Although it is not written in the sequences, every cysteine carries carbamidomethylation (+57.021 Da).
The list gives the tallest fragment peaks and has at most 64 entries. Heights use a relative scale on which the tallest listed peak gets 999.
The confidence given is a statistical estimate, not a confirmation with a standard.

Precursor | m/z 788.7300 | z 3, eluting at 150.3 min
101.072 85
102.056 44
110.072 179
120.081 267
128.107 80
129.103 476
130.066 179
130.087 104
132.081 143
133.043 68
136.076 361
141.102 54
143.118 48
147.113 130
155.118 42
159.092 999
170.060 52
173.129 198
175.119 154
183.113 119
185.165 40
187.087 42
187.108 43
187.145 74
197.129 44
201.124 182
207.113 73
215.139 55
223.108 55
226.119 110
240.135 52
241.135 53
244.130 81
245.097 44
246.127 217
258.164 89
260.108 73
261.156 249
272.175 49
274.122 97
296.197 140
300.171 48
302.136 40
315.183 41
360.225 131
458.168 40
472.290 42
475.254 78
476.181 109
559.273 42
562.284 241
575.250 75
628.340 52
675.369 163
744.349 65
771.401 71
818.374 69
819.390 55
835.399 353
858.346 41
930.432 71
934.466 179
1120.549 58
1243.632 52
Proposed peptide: VTLWKESVDGQWVCISDVNK at M+1 (90%)
Modified residues: only the fixed ones | Monoisotopic mass: 2362.1627 Da | Intensity explained: 66% | Bond coverage: 10 of 19 | Protein's organism: Homo sapiens | Order taken from the database: V1-T2, L3-Q11
What each peak is:
101.072: Imm-Q
102.056: Imm-E
129.103: y1-H2O
130.087: y1-NH3
133.043: Imm-C(cam)
147.113: y1
159.092: Imm-W
173.129: a2
183.113: b2-H2O
187.108: int(SV)
187.145: int(TL-CO)
197.129: int(TL-H2O)
201.124: b2
215.139: int(TL)
244.130: y2-NH3
246.127: int(CI-CO)
260.108: int(VC)
261.156: y2
272.175: int(LW-CO)
274.122: int(CI)
296.197: b3-H2O
300.171: int(LW)
302.136: int(SVD)
315.183: int(WK)
360.225: y3
475.254: y4
476.181: int(CISD)
559.273: int(WVCI)
562.284: y5
675.369: y6
818.374: y7-NH3
835.399: y7
934.466: y8
1120.549: y9
1243.632: b11

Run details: The biological material was derived from Homo sapiens. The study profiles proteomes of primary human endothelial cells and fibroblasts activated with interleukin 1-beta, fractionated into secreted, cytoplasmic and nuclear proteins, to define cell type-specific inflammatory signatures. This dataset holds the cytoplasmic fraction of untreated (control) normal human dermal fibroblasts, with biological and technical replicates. Experimental condition: material: primary fibroblasts; treatment: untreated control; extract: cytoplasmic fraction; method: LC-MS/MS data-dependent, Q Exactive, label-free. Proteolysis: trypsin. The fragmentation method was HCD.